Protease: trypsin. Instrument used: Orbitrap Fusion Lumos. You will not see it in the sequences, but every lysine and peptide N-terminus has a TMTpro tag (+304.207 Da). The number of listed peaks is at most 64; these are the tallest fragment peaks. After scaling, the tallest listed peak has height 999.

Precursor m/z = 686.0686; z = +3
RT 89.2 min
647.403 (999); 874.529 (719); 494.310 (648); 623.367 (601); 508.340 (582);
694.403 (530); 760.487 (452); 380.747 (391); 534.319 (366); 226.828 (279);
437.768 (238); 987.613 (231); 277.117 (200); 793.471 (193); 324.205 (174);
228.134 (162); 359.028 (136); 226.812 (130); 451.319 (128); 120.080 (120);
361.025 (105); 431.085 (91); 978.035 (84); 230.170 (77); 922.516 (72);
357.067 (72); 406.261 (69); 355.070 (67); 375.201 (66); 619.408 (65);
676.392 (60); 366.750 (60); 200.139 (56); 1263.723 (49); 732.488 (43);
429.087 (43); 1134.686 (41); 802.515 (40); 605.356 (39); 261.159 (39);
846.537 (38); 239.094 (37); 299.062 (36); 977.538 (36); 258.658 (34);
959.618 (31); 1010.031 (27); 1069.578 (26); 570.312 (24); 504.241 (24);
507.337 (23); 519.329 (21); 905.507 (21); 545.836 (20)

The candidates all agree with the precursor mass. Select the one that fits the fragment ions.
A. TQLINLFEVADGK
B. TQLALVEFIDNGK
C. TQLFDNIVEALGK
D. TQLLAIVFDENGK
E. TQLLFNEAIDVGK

A.

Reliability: very strong
Annotated peaks:
| m/z | ion |
|---|---|
| 451.319 | y1 |
| 508.340 | y2 |
| 623.367 | y3 |
| 694.403 | y4 |
| 793.471 | y5 |
| 922.516 | y6 |
| 1069.578 | y7 |
| 406.261 | b1 |
| 534.319 | b2 |
| 647.403 | b3 |
| 760.487 | b4 |
| 874.529 | b5 |
| 987.613 | b6 |
| 1134.686 | b7 |
| 1263.723 | b8 |
| 605.356 | y3-H2O |
| 676.392 | y4-H2O |
| 619.408 | a3 |
| 732.488 | a4 |
| 846.537 | a5 |
| 959.618 | a6 |
| 200.139 | internal-IN-CO |
| 228.134 | internal-IN |
| 261.159 | internal-LF |
| 277.117 | internal-FE |
| 375.201 | internal-NLF |
| 504.241 | internal-NLFE |
| 120.080 | immonium F |